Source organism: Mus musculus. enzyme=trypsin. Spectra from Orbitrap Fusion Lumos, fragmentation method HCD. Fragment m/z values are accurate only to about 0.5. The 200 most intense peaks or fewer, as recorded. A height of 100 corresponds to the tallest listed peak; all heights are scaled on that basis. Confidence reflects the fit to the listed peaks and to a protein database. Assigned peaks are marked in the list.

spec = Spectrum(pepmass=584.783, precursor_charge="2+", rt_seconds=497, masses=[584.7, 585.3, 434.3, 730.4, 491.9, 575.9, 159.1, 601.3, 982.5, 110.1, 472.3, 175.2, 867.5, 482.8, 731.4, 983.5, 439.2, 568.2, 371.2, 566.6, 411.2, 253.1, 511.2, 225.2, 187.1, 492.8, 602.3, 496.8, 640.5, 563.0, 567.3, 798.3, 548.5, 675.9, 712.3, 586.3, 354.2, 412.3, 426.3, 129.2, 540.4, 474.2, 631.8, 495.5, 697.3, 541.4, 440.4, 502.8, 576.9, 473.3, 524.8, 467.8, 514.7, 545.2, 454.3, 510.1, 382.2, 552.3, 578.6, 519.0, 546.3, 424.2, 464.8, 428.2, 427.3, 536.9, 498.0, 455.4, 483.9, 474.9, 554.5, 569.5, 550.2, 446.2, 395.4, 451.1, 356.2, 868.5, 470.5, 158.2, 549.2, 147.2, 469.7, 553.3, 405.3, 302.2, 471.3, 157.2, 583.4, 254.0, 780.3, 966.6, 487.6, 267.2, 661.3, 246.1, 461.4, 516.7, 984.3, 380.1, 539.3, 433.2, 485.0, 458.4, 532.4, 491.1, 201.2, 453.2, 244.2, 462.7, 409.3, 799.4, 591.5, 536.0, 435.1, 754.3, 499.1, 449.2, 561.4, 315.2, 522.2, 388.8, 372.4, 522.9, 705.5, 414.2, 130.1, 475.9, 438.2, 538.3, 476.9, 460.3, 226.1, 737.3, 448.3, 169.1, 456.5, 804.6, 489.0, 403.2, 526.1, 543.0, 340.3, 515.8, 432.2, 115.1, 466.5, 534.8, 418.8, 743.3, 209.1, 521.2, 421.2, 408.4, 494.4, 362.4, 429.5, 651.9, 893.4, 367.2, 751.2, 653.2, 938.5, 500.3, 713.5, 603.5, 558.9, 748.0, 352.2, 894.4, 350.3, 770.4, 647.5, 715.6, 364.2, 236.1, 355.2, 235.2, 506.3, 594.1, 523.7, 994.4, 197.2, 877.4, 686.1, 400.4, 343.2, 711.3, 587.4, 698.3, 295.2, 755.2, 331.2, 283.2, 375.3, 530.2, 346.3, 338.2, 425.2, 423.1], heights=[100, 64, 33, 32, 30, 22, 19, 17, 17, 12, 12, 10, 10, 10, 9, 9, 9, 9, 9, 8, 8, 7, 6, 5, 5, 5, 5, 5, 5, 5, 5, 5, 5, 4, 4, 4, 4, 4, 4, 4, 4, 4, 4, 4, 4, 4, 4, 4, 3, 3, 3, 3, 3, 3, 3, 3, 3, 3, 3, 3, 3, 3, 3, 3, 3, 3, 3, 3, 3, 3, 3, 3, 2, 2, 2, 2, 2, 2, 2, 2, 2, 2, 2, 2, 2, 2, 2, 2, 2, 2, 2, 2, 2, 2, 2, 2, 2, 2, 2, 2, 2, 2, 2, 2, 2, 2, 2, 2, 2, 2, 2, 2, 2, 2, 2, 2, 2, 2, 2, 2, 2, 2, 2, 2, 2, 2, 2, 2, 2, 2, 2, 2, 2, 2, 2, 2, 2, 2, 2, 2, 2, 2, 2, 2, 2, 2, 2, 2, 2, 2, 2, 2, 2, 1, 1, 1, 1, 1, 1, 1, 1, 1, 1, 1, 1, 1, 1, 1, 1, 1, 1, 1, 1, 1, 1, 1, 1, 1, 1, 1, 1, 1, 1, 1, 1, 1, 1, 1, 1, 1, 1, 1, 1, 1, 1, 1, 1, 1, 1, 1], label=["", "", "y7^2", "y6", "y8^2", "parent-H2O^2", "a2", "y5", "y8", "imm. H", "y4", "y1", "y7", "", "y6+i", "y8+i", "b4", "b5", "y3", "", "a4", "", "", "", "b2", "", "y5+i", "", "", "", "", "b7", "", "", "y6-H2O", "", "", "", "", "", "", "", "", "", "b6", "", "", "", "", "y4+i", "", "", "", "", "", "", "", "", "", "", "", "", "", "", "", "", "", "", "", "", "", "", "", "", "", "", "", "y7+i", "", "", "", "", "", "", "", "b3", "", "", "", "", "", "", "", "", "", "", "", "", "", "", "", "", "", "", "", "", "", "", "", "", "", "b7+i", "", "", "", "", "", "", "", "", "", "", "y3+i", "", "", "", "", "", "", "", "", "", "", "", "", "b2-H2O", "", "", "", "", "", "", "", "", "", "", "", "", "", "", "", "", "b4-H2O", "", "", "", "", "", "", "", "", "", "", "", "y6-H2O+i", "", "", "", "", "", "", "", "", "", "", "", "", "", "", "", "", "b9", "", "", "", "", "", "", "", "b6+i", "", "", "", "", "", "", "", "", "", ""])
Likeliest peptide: SVDHEETPVR (0.99)
Mods: none
Theoretical neutral mass: 1167.5520 Da
Intensity explained: 36%
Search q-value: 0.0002
Organism: Mus musculus
Observed mass: 1167.551 Da